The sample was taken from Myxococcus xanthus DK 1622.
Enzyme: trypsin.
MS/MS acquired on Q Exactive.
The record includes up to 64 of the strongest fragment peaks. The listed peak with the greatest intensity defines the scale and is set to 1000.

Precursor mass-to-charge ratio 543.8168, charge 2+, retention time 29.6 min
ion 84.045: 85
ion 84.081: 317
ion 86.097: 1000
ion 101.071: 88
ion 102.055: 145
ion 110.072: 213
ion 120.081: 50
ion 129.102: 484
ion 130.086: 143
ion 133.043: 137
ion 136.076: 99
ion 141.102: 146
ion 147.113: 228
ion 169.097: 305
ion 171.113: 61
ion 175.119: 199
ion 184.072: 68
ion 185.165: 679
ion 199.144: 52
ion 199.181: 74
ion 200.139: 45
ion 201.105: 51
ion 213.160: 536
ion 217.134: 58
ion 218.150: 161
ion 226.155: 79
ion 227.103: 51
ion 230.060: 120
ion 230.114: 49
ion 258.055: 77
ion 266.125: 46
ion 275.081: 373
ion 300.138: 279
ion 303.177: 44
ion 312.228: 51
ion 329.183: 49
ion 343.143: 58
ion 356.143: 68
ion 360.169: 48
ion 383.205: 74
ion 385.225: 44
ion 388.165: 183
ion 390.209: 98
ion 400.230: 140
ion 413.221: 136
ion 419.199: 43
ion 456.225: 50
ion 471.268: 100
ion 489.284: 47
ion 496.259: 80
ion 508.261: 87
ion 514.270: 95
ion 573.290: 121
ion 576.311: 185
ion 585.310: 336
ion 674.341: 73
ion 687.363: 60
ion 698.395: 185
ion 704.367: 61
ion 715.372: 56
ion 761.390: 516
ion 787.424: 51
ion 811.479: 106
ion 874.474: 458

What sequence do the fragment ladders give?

For the precursor at m/z 543.8168 in charge state 2+, the neutral mass is 1085.619 Da.

y ladder from the C-terminus, baseline water + proton = 19.018:
y1 175.119: +156.101 = R
y2 303.177: +128.058 = Q
y3 390.209: +87.032 = S
y5 576.311: +186.102 = possibly S + V (order not shown)
y6 704.367: +128.056 = Q
y7 761.390: +57.023 = G
y8 874.474: +113.084 = L/I
The last y ion falls 212.15 short of MH+, which corresponds to possibly L/I + V (order not shown)

From these steps alone: <gap 212.15>LGQ<gap 186.102>SQR. L is written for L/I.

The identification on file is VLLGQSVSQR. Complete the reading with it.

212.15 Da is VL, whose residues add up to 212.152.
186.102 Da is SV, whose residues add up to 186.100.
Whole peptide: calculated 1085.619 Da, measured 1085.619.

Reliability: firm, 99%
Peaks accounted for: 175.119 -> y(1); 303.177 -> y(2); 390.209 -> y(3); 576.311 -> y(5); 704.367 -> y(6); 761.390 -> y(7); 874.474 -> y(8); 213.160 -> b(2); 471.268 -> y(4)-H2O; 185.165 -> a(2); 84.045 -> imm. Q-NH3; 86.097 -> imm. L/I; 101.071 -> imm. Q
Another precursor seems to contribute: C[Carbamidomethyl]NLINAPAGR, charge 2, m/z 543.28; its peaks: 275.081 -> b(2); 388.165 -> b(3); 400.230 -> y(4); 585.310 -> y(6); 698.395 -> y(7); 811.479 -> y(8)